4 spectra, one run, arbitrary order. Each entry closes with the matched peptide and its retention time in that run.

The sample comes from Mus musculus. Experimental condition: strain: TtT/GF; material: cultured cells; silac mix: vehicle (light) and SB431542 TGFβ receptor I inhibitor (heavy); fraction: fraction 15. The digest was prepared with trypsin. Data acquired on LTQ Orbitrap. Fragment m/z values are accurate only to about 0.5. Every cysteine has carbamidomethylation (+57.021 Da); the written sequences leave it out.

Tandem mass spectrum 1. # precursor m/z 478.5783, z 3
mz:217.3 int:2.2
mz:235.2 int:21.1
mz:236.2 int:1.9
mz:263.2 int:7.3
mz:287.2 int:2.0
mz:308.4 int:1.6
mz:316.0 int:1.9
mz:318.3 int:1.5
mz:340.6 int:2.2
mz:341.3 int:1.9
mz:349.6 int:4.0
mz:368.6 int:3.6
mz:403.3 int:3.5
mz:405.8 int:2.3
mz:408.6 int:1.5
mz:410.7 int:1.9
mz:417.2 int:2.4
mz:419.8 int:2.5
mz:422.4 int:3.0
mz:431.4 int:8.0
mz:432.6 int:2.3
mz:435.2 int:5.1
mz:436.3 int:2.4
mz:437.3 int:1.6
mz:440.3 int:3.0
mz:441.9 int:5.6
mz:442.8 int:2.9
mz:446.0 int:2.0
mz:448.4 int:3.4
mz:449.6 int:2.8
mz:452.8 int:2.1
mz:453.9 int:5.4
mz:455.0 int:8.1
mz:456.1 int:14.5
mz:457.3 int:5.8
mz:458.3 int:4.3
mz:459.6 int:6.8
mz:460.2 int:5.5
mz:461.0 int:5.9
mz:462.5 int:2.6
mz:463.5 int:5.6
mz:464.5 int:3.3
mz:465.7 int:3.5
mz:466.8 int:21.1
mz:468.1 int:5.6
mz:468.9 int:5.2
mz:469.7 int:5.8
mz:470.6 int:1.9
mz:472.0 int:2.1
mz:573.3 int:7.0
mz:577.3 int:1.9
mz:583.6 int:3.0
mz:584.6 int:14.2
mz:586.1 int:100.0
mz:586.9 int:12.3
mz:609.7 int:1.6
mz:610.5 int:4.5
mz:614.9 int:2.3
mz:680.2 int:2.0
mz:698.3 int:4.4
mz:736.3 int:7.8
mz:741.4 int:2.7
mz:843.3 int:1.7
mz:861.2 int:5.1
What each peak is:
y3 +SYK(+6)	403.3
y5 +VA	573.3
y6 +Y	736.3
y10++	586.1
b2 +DF	263.2
b6	698.3
b7 +Y	861.2
y4-H2O	456.1
a2	235.2
Peptide: DFGHIQYVASYK(+6)
Certainty: 0.99
Eluted at 60.3 min

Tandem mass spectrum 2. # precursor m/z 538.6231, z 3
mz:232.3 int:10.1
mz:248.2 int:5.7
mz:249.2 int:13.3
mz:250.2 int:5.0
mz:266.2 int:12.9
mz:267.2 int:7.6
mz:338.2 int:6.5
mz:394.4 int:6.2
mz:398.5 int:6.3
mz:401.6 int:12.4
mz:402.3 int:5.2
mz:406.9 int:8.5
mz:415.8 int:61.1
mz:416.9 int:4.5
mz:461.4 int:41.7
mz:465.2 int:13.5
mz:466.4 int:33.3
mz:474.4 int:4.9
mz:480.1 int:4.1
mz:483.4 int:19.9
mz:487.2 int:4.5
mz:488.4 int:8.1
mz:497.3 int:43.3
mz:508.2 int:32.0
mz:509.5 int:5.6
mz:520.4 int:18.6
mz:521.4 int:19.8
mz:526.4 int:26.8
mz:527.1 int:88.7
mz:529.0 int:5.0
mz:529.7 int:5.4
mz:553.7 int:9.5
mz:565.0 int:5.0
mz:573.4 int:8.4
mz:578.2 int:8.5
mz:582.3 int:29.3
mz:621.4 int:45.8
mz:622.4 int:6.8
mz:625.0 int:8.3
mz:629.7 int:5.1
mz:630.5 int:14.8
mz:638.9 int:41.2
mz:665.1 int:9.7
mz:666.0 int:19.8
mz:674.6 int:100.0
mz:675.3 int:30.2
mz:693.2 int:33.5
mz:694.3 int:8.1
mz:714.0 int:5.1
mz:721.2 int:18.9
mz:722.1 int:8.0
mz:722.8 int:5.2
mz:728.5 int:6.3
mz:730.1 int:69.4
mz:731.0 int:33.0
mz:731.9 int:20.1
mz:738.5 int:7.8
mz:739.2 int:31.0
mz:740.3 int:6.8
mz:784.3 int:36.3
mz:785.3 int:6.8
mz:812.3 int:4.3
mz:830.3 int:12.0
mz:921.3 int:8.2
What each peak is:
y3 +ANK(+6)	338.2
y5 +GL	508.2
y6 +L	621.4
y7 +Y	784.3
y8 +H	921.3
y8++	461.4
y12++	675.3
y13++ +Q	739.2
b4	465.2
b5 +I	578.2
b6 +D	693.2
b7 +H	830.3
b7++	415.8
b8++ +Y	497.3
b9++ +L	553.7
b10++ +G	582.3
b11++ +L	638.9
b7-H2O	812.3
b10-H2O++	573.4
y12-H2O++ or b12-NH3++	666.0
y6 iso1	622.4
b6 iso1	694.3
y7 iso1	785.3
Peptide: HQAQIDHYLGLANK(+6)
Certainty: 0.99
Eluted at 48.4 min

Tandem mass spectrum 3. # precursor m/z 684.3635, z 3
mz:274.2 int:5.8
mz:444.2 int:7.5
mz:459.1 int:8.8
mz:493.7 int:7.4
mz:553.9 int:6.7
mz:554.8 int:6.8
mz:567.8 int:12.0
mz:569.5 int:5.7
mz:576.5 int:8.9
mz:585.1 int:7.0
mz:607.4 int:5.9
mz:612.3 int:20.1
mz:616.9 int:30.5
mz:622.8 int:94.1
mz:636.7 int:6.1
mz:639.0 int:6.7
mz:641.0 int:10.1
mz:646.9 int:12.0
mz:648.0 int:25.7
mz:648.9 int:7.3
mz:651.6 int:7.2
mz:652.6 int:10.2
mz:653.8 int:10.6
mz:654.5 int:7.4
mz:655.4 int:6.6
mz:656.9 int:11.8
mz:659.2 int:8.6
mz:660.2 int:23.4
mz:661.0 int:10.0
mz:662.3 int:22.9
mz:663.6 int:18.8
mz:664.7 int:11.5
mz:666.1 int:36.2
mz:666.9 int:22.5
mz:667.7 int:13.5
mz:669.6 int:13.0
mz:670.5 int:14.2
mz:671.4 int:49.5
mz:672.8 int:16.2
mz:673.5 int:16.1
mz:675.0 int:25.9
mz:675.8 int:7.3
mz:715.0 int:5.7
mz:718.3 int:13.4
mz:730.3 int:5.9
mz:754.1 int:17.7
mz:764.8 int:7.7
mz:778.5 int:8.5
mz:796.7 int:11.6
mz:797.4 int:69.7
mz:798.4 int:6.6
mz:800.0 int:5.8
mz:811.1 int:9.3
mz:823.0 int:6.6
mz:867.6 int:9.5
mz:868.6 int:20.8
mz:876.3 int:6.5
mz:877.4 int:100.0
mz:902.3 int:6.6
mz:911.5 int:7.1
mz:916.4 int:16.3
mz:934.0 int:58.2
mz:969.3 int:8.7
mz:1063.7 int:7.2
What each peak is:
y5	607.4
y8 +PVL	916.4
y9 +F	1063.7
y10++ +A	567.8
y13++ +DSV	718.3
y14++ +A	754.1
y15++ +S	797.4
y16++ +C	877.4
y17++ +L	934.0
y18+++ +A	646.9
b12++	616.9
b13++ +V	666.1
y16-H2O++	868.6
y8++ or b9++	459.1
Peptide: LALCSADSVAFPVLTHSTR(+6)
Certainty: 0.99
Eluted at 74.8 min

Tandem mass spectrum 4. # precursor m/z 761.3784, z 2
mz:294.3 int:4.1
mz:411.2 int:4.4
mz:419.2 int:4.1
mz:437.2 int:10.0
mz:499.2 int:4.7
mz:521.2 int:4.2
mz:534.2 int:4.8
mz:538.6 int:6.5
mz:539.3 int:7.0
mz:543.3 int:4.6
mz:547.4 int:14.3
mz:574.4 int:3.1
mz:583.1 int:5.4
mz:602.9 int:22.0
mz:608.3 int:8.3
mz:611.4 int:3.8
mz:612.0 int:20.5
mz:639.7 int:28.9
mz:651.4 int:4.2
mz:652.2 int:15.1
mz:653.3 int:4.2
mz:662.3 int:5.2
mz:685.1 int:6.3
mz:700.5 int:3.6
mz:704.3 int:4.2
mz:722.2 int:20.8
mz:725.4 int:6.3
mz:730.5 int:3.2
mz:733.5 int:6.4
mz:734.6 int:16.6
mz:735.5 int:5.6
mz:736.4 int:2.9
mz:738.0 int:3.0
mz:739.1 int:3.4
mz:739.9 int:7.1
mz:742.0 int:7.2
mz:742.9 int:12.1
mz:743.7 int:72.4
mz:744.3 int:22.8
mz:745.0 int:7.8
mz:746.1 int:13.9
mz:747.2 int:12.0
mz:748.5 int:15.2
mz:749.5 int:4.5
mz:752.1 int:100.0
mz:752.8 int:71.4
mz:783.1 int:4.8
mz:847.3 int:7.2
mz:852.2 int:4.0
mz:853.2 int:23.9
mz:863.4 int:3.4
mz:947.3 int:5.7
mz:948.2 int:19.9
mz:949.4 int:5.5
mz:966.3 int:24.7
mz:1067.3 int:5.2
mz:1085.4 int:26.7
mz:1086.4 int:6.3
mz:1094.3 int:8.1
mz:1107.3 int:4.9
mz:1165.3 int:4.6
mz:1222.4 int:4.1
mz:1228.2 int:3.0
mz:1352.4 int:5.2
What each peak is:
y5	521.2
y6 +S	608.3
y7 +N	722.2
y8 +M	853.2
y9 +L	966.3
y10 +Q	1094.3
y11++ +A	583.1
y12++ +L	639.7
y7-H2O	704.3
y9-H2O	948.2
b4-NH3	411.2
b6-NH3	652.2
b13-NH3	1352.4
precursor-H2O++	752.1
b6-NH3 iso1	653.3
Peptide: QDLAQLMNSSGSHK(+6)
Certainty: 0.99
Eluted at 49.6 min